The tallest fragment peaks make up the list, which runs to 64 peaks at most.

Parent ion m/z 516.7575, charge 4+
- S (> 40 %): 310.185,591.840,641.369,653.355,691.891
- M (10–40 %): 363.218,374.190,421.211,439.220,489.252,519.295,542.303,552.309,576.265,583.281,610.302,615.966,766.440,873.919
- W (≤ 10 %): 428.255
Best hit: FAVDEHNKNENLTLEYK - 90%
Modified residues: none
Chemical formula: C91H138N24O31
Calculated monoisotopic mass: 2062.9960 Da
Bond coverage: 6 of 16
Measured neutral mass: 2063.001 Da
Residues whose order the peaks leave open: F1-A2, D4-N11, E15-K17
Peaks accounted for:
439.220: y3
552.309: y4
653.355: y5
766.440: y6
873.919: y14²⁺
615.966: y15³⁺
421.211: y3-H2O

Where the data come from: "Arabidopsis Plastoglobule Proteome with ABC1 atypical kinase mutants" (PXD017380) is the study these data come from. Derived from Arabidopsis thaliana. Sample details: strain: Col-0; time: 2.5 weeks growth; medium: soil, 16 hour photoperiod. Peptides were generated by digestion with trypsin. Acquired on Q Exactive.